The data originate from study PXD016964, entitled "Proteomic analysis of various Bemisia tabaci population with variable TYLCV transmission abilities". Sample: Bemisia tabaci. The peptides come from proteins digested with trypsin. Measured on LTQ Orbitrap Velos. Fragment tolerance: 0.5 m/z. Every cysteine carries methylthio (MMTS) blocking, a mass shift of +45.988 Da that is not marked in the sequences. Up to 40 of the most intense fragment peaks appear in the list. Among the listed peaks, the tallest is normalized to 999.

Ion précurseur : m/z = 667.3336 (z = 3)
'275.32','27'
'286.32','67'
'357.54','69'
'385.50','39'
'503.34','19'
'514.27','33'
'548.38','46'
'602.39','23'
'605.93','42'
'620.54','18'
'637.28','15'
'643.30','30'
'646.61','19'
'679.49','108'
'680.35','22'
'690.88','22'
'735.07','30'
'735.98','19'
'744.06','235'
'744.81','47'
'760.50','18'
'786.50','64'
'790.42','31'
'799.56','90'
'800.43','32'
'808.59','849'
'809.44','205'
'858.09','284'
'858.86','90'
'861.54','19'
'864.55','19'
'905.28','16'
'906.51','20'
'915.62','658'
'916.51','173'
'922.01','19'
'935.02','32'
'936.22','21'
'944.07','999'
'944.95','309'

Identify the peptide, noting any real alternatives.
{"IGDVEEFDSFTSAVIDKK": "99%"}

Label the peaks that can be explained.
275.32: y2, 602.39: y5, 548.38: y10^2, 605.93: y11^2, 679.49: y12^2, 744.06: y13^2, 808.59: y14^2, 858.09: y15^2, 915.62: y16^2, 944.07: y17^2, 286.32: b3, 514.27: b5, 643.30: b6, 790.42: b7, 735.07: y13-18^2, 799.56: y14-18^2, 906.51: y16-18^2, 935.02: y17-18^2, 690.88: b13-18^2

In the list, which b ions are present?
b3, b5, b6 and b7.

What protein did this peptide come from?
Multifunctional fusion protein (BEMITA_LOCUS764, A0A7S5HGP2), residues 382 to 399.

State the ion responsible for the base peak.
You are looking at y17^2 at m/z 944.07, which corresponds to the last 17 residues (GDVEEFDSFTSAVIDKK), charge 2+.

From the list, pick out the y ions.
y2, y5, y10, y11, y12, y13, y14, y15, y16 and y17.